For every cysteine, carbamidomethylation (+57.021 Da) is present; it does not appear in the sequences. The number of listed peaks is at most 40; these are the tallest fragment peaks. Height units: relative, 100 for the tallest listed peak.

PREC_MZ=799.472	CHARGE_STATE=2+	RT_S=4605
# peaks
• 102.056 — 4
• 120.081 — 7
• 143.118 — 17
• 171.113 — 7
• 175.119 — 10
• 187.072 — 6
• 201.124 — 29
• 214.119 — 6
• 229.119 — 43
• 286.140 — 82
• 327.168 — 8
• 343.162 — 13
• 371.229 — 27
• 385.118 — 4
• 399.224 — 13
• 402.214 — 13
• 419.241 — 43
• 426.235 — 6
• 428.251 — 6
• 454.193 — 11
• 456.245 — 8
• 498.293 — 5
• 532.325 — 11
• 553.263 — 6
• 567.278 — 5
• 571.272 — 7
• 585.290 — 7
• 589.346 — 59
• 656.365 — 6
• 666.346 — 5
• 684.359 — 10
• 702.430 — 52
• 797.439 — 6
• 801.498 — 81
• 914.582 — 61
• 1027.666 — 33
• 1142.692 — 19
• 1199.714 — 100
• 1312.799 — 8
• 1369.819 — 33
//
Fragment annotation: 175.119: y1 +R | 419.241: y3 +PF | 532.325: y4 +L | 589.346: y5 +G | 702.430: y6 +L | 801.498: y7 +V | 914.582: y8 +I | 1027.666: y9 +L | 1142.692: y10 +D | 1199.714: y11 +G | 1312.799: y12 +I | 1369.819: y13 +G | 229.119: b2 +VE | 286.140: b3 +G | 399.224: b4 +I | 456.245: b5 +G | 571.272: b6 +D | 684.359: b7 +L | 797.439: b8 +I | 402.214: y3-NH3 | 553.263: b6-H2O | 666.346: b7-H2O | 201.124: a2 | 371.229: a4 | 428.251: a5 | 656.365: a7 | 143.118: internal-GI-CO | 171.113: internal-GI | 187.072: internal-EG | 343.162: internal-GIGD | 102.056: imm E | 120.081: imm F
Top hit: VEGIGDLIVLGLPFR
Confidence: confident, 99%
Elemental formula: C75H124N18O20; Monoisotopic mass: 1596.9239 Da; Cleavages seen: 12 of 14; From protein: TAR DNA-binding protein 43-like (LOC116303252, A0A6P8IP16); Position in protein: 107-121; Measured neutral mass: 1596.929 Da

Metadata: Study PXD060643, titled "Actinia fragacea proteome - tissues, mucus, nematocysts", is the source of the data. Sample origin: Actinia fragacea. Conditions of this sample: extract: SDT buffer protein extract, trypsin digest. The protease here was trypsin. The fragmentation method was HCD, and the measurements were made on Q Exactive HF.